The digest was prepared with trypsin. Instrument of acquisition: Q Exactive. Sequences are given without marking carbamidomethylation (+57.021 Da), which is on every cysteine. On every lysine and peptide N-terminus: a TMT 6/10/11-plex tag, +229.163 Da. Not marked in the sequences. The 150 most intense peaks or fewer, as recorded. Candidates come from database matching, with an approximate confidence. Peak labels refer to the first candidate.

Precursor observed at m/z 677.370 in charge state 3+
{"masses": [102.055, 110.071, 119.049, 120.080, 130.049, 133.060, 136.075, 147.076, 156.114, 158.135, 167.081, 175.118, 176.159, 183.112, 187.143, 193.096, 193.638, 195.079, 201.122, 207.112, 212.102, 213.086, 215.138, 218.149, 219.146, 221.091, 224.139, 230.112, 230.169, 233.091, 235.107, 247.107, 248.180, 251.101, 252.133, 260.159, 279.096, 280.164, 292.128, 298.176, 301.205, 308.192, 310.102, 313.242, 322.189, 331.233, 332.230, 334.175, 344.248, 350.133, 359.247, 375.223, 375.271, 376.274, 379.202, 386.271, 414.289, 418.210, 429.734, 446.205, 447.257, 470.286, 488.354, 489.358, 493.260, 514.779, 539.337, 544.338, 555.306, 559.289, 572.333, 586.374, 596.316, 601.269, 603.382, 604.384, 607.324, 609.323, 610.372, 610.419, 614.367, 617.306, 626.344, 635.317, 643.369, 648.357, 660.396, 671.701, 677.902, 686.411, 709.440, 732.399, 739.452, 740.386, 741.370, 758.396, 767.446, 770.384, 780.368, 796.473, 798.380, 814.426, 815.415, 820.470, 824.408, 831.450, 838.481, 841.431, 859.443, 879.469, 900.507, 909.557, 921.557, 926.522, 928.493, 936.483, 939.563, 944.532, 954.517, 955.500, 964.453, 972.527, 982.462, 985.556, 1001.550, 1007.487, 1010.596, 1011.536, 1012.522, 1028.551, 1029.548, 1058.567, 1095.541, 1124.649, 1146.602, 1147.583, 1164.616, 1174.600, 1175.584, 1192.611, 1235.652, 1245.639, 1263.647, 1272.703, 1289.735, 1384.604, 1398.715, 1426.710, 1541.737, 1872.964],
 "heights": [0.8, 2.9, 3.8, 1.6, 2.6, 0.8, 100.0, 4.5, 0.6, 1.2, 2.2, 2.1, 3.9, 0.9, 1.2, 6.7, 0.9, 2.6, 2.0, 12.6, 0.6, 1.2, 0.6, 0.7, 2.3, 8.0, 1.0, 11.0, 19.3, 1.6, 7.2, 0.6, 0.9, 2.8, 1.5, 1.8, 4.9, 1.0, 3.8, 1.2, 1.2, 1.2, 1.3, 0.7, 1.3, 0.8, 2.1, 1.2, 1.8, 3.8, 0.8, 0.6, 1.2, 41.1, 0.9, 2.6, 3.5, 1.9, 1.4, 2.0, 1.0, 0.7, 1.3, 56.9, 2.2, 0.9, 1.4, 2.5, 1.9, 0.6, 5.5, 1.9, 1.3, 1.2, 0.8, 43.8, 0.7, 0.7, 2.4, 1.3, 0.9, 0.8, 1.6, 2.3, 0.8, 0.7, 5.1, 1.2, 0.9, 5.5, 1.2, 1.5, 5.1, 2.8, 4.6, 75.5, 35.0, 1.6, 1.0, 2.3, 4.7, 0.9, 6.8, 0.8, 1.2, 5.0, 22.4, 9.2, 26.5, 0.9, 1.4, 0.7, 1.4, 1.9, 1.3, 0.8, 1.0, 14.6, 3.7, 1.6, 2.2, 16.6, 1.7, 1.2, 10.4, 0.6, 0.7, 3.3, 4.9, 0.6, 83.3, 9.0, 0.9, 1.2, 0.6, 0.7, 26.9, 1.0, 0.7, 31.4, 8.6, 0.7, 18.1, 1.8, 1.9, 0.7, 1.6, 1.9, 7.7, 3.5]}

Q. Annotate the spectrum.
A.
- 376.274: y1 +K
- 489.358: y2 +L
- 604.384: y3 +D
- 767.446: y4 +Y
- 838.481: y5 +A
- 1001.550: y6 +Y
- 1058.567: y7 +G
- 1272.703: y9 +TL
- 386.271: b1 +R
- 193.638: b1 2+
- 572.333: b3 +GE
- 643.369: b4 +A
- 322.189: b4 2+
- 758.396: b5 +D
- 859.443: b6 +T
- 972.527: b7 +L
- 1029.548: b8 +G
- 1192.611: b9 +Y
- 1263.647: b10 +A
- 1426.710: b11 +Y
- 1541.737: b12 +D
- 359.247: y1-NH3
- 586.374: y3-H2O
- 375.223: y4-H2O 2+
- 820.470: y5-H2O
- 555.306: b3-NH3
- 626.344: b4-NH3
- 740.386: b5-H2O
- 741.370: b5-NH3
- 841.431: b6-H2O
- 954.517: b7-H2O
- 955.500: b7-NH3
- 1011.536: b8-H2O
- 1012.522: b8-NH3
- 1174.600: b9-H2O
- 1175.584: b9-NH3
- 1245.639: b10-H2O
- 544.338: a3
- 831.450: a6
- 944.532: a7
- 1164.616: a9
- 1235.652: a10
- 1398.715: a11
- 187.143: int. TL-CO
- 193.096: int. GY-CO
- 207.112: int. YA-CO
- 215.138: int. TL
- 221.091: int. GY
- 235.107: int. YA
- 251.101: int. YD-CO
- 279.096: int. YD
- 292.128: int. GYA
- 334.175: int. LGY
- 350.133: int. AYD
- 102.055: immonium E
- 136.075: immonium Y
- 230.169: whole tag

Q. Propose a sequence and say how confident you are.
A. RGEADTLGYAYDLK [0.99]

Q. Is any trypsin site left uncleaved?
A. 1, after R1.